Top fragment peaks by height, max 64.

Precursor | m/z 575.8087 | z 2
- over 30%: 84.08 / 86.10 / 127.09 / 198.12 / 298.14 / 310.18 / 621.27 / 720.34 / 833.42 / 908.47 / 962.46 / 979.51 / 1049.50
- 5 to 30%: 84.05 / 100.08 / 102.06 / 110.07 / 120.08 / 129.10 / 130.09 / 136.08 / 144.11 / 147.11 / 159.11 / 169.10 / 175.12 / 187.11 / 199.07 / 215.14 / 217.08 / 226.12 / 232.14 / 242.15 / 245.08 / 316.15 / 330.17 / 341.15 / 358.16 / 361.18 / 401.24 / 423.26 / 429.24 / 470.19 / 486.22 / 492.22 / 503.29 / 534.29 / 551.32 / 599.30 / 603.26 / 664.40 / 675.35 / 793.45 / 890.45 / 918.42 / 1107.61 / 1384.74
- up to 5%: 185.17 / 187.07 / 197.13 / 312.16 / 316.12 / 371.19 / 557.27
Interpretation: K[+43.0058]ADEIQIYK - 0.85
Elemental formula: C51H83N13O17; Calculated monoisotopic mass: 1149.6030 Da; Precursor mass error: -0.1 ppm; Intensity explained: 42%; Residues the ladder does not order: none
What each peak is: 84.05 is imm E-H2O; 84.08 is imm K-NH3; 86.10 is imm L/I; 102.06 is imm E; 129.10 is y1-H2O; 130.09 is y1-NH3; 136.08 is imm Y; 144.11 is a1; 147.11 is y1; 226.12 is b2-NH3; 310.18 is y2; 316.12 is internal ADE; 341.15 is b3-NH3; 358.16 is internal DEI; 371.19 is internal EIQ; 423.26 is y3; 470.19 is b4-NH3; 486.22 is internal DEIQ; 534.29 is y4-NH3; 551.32 is y4; 664.40 is y5; 793.45 is y6; 908.47 is y7; 979.51 is y8

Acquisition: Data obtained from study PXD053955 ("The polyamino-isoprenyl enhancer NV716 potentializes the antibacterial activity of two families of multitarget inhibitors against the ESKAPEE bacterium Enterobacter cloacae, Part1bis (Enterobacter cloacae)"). Source species: Enterobacter cloacae. Conditions of this sample: strain: ATCC 23355; material: cell lysate; extract: streptavidin enrichment of click-labelled proteins. Peptides were produced with trypsin as the protease. The instrument in this experiment was Q Exactive Plus. The software merged each recognised isotope cluster into one peak at charge 1.